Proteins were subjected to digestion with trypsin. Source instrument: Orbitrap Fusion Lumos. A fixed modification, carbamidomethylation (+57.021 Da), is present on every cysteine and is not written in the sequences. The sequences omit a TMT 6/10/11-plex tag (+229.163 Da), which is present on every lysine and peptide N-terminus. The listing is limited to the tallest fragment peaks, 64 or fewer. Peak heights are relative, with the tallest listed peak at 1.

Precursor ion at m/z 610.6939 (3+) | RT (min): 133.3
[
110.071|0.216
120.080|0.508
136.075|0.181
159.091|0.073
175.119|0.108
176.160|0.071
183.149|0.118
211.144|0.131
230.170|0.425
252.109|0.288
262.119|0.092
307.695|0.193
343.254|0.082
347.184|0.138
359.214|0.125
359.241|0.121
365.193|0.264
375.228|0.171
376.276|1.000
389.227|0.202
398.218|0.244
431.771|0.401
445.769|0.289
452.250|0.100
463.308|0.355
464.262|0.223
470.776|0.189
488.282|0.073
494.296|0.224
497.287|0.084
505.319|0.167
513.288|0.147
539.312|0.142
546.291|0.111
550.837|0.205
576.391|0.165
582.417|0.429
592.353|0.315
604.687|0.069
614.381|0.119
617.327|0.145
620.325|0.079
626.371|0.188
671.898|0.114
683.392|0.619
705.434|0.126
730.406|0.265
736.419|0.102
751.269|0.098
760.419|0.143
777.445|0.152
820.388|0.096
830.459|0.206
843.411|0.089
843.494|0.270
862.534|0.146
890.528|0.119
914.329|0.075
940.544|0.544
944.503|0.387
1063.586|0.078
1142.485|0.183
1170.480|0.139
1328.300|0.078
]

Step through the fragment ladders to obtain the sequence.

The precursor is at m/z 610.6939, its charge is 3+, and its neutral mass is 1829.060 Da.

y ladder (C-terminus first), start = water + proton (19.018):
y1 175.119: +156.101 = R
y3 359.241: +184.122 = a gap (could be A + L/I, in either order)
y4 488.282: +129.041 = E
y5 617.327: +129.045 = E
y6 730.406: +113.079 = L/I
y7 843.494: +113.088 = L/I
y8 940.544: +97.050 = P
Subtract the last y ion from the whole peptide (MH+): 889.52 = a stretch of undetermined residues

Take a proton (1.007) as the start and read the b series from the N-terminus:
b ion 614.381: +613.374 = a stretch of undetermined residues
b ion 777.445: +163.064 = Y
b ion 890.528: +113.083 = L/I

That gives (613.374 Da)YLPLLEE(184.122 Da)R; these steps do not settle the rest. L stands for leucine or isoleucine, which have the same mass.

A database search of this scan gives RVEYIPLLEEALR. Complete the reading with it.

613.374 = (+229.16)-RVE (calculated 613.375)
184.122 = AL (calculated 184.121)
Its calculated mass is 1829.061 Da, and the precursor gives 1829.060.

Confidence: 99%
Fragment ions:
  136.075 imm. Y
  175.119 y(1)
  230.170 intact tag
  307.695 b(3)++
  359.241 y(3)
  389.227 b(4)++
  445.769 b(5)++
  470.776 y(8)++
  488.282 y(4)
  494.296 b(6)++
  550.837 b(7)++
  604.687 prec-H2O+++
  614.381 b(3)
  617.327 y(5)
  671.898 b(9)++
  730.406 y(6)
  736.419 b(10)++
  760.419 b(4)-NH3
  777.445 b(4)
  843.494 y(7)
  862.534 a(5)
  890.528 b(5)
  940.544 y(8)